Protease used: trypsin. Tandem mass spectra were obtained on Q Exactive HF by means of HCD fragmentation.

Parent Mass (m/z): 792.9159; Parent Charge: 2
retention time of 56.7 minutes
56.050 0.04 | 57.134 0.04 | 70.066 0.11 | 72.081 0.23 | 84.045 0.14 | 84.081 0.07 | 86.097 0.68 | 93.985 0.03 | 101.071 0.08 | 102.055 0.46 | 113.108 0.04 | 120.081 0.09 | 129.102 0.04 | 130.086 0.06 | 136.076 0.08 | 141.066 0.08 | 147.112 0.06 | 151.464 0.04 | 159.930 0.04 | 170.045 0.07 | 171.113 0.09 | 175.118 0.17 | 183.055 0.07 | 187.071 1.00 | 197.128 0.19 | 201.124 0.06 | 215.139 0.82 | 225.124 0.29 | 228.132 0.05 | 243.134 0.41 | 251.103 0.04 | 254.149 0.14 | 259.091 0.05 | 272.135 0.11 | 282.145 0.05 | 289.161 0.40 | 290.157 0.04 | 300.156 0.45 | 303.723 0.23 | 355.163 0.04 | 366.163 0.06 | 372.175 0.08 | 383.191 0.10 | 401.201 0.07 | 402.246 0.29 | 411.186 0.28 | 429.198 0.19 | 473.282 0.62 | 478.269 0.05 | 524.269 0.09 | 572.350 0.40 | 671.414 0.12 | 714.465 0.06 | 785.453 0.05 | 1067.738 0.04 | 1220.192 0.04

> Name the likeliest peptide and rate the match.
ELGELEENVVAINR
Conf.: 0.99

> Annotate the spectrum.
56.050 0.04 unknown | 57.134 0.04 unknown | 70.066 0.11 unknown | 72.081 0.23 imm V | 84.045 0.14 imm E-H2O | 84.081 0.07 unknown | 86.097 0.68 imm L/I | 93.985 0.03 unknown | 101.071 0.08 unknown | 102.055 0.46 a1 | 113.108 0.04 unknown | 120.081 0.09 unknown | 129.102 0.04 unknown | 130.086 0.06 unknown | 136.076 0.08 unknown | 141.066 0.08 unknown | 147.112 0.06 unknown | 151.464 0.04 unknown | 159.930 0.04 unknown | 170.045 0.07 unknown | 171.113 0.09 int LG | 175.118 0.17 y1 | 183.055 0.07 unknown | 187.071 1.00 int GE | 197.128 0.19 unknown | 201.124 0.06 unknown | 215.139 0.82 a2 | 225.124 0.29 b2-H2O | 228.132 0.05 int IN | 243.134 0.41 b2 | 251.103 0.04 unknown | 254.149 0.14 unknown | 259.091 0.05 int EE | 272.135 0.11 y2-NH3 | 282.145 0.05 b3-H2O | 289.161 0.40 y2 | 290.157 0.04 unknown | 300.156 0.45 b3 | 303.723 0.23 unknown | 355.163 0.04 unknown | 366.163 0.06 unknown | 372.175 0.08 int ELE | 383.191 0.10 unknown | 401.201 0.07 a4 | 402.246 0.29 y3 | 411.186 0.28 b4-H2O | 429.198 0.19 b4 | 473.282 0.62 y4 | 478.269 0.05 unknown | 524.269 0.09 b5-H2O | 572.350 0.40 y5 | 671.414 0.12 y6 | 714.465 0.06 unknown | 785.453 0.05 unknown | 1067.738 0.04 unknown | 1220.192 0.04 unknown

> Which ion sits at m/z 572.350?
The ion y5 gives the peak at m/z 572.350; it corresponds to the last 5 residues (VAINR), charge 1+.

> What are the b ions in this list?
b2, b3 and b4.